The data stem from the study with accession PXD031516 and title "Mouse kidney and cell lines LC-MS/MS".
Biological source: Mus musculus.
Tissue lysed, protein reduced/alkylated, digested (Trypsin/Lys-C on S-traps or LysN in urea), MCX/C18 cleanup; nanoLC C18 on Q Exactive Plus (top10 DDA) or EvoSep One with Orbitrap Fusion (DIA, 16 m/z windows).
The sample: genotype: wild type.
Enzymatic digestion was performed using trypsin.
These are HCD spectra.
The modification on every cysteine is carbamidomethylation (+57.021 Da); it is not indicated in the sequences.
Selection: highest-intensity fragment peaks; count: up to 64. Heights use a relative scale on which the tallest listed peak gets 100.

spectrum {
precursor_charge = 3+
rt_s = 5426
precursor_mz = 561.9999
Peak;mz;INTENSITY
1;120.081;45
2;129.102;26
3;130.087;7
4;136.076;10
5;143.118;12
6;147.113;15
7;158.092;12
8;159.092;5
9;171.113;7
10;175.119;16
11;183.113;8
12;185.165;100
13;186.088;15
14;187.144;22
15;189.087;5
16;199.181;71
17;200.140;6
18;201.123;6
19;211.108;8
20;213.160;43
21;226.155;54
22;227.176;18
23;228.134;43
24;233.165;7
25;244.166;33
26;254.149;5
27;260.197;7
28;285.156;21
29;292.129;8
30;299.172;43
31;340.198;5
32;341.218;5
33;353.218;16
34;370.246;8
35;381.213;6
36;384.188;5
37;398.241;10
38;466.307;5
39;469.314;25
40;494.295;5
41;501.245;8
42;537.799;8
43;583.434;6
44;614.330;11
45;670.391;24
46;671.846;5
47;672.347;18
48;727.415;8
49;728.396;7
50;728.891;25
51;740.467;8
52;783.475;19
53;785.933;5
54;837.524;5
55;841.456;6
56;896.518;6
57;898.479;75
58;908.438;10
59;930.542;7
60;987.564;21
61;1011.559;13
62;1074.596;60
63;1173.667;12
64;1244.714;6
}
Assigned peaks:
- y1, 147.113
- y2, 244.166
- y4, 469.314
- y6, 670.391
- y7, 783.475
- y8, 930.542
- y9, 987.564
- y10, 1074.596
- y10^2+, 537.799
- y11, 1173.667
- b2, 213.160
- y1-H2O, 129.102
- y1-NH3, 130.087
- y2-H2O, 226.155
- y14-H2O^2+, 727.415
- b5-NH3, 494.295
- a2, 185.165
- NAV internal, 285.156
- SGF internal, 292.129
- LNA internal, 299.172
- NPK internal, 340.198
- ILN internal, 341.218
- LNAV internal, 398.241
- Imm-F, 120.081
Suggested sequence: VILNAVSGFLSNPKPK (very high)
Modified residues: none
Chemical formula: C78H130N20O21
Precursor error: +3.5 ppm
Matched intensity: 53%
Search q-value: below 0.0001
Source protein: Torsin-1A (Tor1a, Q9ER39)
Residues whose order the peaks leave open: V1-I2, L3-A5, S11-N12, P13-K14